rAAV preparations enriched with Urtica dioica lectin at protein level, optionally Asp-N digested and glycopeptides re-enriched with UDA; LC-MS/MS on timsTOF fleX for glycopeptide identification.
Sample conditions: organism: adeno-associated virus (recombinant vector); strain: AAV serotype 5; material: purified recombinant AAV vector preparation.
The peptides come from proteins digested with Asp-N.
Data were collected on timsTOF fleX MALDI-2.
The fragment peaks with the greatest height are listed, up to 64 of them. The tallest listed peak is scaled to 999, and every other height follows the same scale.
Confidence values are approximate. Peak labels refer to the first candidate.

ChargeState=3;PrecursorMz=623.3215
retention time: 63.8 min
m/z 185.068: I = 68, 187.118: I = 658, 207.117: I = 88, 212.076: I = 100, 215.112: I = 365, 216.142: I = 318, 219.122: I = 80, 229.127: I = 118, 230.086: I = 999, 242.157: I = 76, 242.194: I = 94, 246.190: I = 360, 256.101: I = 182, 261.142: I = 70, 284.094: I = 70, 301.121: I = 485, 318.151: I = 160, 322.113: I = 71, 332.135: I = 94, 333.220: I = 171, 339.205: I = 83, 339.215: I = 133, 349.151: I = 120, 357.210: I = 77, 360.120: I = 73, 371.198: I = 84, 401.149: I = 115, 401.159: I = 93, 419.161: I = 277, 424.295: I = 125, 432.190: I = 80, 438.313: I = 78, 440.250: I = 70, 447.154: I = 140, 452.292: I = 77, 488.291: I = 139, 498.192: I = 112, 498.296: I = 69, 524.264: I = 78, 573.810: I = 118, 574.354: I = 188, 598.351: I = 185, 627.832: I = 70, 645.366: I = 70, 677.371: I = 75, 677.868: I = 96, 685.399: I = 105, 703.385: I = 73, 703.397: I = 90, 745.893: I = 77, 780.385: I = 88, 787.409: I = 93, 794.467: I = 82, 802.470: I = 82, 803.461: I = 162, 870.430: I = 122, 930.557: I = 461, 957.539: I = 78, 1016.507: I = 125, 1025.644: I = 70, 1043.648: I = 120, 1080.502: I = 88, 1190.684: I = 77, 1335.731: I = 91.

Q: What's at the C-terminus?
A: Residue: valine (V).

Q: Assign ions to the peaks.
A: 333.22 is y3, 574.35 is y5, 703.40 is y6, 802.47 is y7, 930.56 is y8, 1043.65 is y9, 1190.68 is y10, 677.37 is y11²⁺, 685.40 is y6-H2O, 1025.64 is y9-H2O, 1335.73 is y11-H2O, 498.19 is b5-NH3, 677.87 is y11²⁺ isotope

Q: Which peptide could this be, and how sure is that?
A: DVDNAYM[Oxidation]IKVELQSKV
How sure: 0.99
Other candidates: none found

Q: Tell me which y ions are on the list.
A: y3, y5, y6, y7, y8, y9, y10 and y11.

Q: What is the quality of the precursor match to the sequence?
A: Calculation gives m/z 623.3205, hence an error of +1.6 ppm.